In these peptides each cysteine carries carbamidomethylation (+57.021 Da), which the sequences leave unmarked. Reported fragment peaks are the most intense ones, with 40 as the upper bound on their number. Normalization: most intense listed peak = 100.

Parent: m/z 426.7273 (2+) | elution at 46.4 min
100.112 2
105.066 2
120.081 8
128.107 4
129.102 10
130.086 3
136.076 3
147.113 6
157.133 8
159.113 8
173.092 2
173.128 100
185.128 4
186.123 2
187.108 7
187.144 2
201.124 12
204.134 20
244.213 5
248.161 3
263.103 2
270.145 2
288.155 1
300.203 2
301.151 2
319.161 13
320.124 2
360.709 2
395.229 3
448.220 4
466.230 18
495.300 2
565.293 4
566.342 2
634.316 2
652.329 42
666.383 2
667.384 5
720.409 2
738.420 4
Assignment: SISVFDGK
Posterior probability: 99%
Formula: C38H61N9O13 | Calculated monoisotopic mass: 851.4389 Da | Mass error: +1.4 ppm | Intensity explained: 80% | Cleavages seen: 6 of 7 | Measured neutral mass: 851.440 Da
Peak labels: 173.128 -> a2 | 652.329 -> y6 | 204.134 -> y2 | 466.230 -> y4 | 319.161 -> y3 | 201.124 -> b2 | 129.102 -> y1-H2O | 120.081 -> imm(F) | 187.108 -> y2-NH3 | 147.113 -> y1 | 565.293 -> y5 | 448.220 -> y4-H2O | 130.086 -> y1-NH3 | 186.123 -> y2-H2O | 301.151 -> y3-H2O | 634.316 -> y6-H2O | 270.145 -> b3-H2O | 263.103 -> internal-FD | 320.124 -> internal-FDG | 288.155 -> b3

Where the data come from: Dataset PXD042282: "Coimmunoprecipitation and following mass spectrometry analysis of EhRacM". This sample is of Entamoeba histolytica HM-1:IMSS origin. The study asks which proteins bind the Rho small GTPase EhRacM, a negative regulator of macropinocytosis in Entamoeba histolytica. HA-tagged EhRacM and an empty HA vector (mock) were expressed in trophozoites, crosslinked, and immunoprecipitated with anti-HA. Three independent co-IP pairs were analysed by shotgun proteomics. Experimental condition: strain: HM-1:IMSS; material: trophozoites; genotype: empty vector (pEhEx-HA mock); treatment: DSP crosslinking; medium: BIS medium; extract: anti-HA co-immunoprecipitation eluate. The protein sample was treated with trypsin for digestion. Spectra were acquired on Orbitrap Fusion Lumos.